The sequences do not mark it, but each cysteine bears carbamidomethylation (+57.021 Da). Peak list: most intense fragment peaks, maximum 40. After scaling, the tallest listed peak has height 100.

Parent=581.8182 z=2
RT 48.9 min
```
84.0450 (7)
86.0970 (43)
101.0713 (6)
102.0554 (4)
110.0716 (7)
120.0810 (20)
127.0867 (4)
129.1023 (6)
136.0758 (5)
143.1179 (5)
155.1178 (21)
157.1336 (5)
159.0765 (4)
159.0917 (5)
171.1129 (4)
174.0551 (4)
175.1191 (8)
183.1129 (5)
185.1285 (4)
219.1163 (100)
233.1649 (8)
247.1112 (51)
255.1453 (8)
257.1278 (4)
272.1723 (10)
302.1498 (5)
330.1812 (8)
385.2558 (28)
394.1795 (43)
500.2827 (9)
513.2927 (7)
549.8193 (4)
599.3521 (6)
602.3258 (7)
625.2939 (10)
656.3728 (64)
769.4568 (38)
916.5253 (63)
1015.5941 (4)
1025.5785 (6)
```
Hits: {"M[Oxidation]VFIGVDLPR": "almost certain"}
Formula: C53H87N13O14S
Calculated monoisotopic mass: 1161.6216 Da
Explained intensity: 80%
Cleavages seen: 9 of 9
Fragment annotation: 219.1163: a2, 656.3728: y6, 916.5253: y8, 247.1112: b2, 86.0970: L/I immonium, 394.1795: b3, 769.4568: y7, 385.2558: y3, 120.0810: F immonium, 272.1723: y2, 500.2827: y4, 175.1191: y1, 330.1812: b3-CH4SO, 255.1453: y2-NH3, 599.3521: y5, 143.1179: int. IG-CO, 183.1129: b2-CH4SO, 1015.5941: y9, 549.8193: precursor-CH4SO 2+, 171.1129: int. IG

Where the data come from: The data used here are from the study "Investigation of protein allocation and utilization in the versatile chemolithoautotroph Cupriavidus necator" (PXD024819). The sample was obtained from Cupriavidus necator H16. Recorded for this sample: strain: H16 (DSM 428); genome: GCA_000009285.2; material: whole cells; setting: chemostat steady state; medium: minimal medium, ammonium limitation (fructose carbon source); dilution rate: 0.25 per hour. The sample was digested using trypsin. Peptides were fragmented with HCD and the spectra were recorded on Q Exactive HF.